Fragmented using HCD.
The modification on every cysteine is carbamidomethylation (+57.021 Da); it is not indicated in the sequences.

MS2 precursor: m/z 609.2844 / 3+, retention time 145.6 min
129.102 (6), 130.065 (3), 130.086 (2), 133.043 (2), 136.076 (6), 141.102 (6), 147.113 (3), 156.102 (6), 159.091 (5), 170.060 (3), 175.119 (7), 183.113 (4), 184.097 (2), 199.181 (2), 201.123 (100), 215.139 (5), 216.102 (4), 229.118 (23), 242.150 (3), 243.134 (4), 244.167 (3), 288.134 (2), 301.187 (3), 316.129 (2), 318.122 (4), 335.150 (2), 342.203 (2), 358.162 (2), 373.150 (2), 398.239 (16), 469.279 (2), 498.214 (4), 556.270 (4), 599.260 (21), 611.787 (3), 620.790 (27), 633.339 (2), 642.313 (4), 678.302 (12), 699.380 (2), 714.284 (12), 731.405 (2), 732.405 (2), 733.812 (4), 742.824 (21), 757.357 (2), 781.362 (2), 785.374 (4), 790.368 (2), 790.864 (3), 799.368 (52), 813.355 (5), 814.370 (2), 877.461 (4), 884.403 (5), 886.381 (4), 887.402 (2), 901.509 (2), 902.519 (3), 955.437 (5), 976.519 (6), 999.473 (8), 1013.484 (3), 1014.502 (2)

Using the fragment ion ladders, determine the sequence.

Given a precursor m/z of 609.2844 and a charge of 3+, the neutral mass equals 1824.831 Da.

y series (read from the C-terminus; start 19.018, water plus a proton):
y1 175.119: +156.101 = R
y2 335.150: +160.031 = C(+57.02)
y3 498.214: +163.064 = Y
y4 599.260: +101.046 = T
y5 714.284: +115.024 = D
y6 813.355: +99.071 = V
y8 955.437: +142.082 = tentatively A + A
Gap between the last y ion and the whole peptide (MH+): 870.40 = unidentified residues

b series, N-terminal end first, starting from the mass of a proton (1.007):
b2 229.118: +228.111 = a gap (could be D + L/I, or E + V, or M + P, in either order)
b3 342.203: +113.085 = L/I
b? 1013.484: +671.281 = unidentified residues

Between the cleavages of b 342.203 and y 955.437, by the precursor mass: 529.21 = unidentified residues

These singly charged ions give only part of the sequence: [228.111]L[529.21][142.082]VDTYCR. L = Leu or Ile.

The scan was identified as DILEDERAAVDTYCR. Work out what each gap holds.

228.111 = DI (calculated 228.111)
529.21 = EDER (calculated 529.213)
142.082 = AA (calculated 142.074)
Whole peptide: calculated 1824.831 Da, measured 1824.831.

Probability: 99%
Fragment annotation: immonium C(cam) 133.043; immonium Y 136.076; y1 175.119; a2 201.123; internal LE-28 215.139; b2 229.118; internal AAV 242.150; internal LE 243.134; y2-17 318.122; y2 335.150; b3 342.203; internal LED 358.162; y3 498.214; y9^2 556.270; y4 599.260; y10-18^2 611.787; y10^2 620.790; y11^2 678.302; y5 714.284; y12-18^2 733.812; y12^2 742.824; y13-18^2 790.368; y13-18^2 M+1 790.864; y13^2 799.368; y6 813.355; y8 955.437; b9 1013.484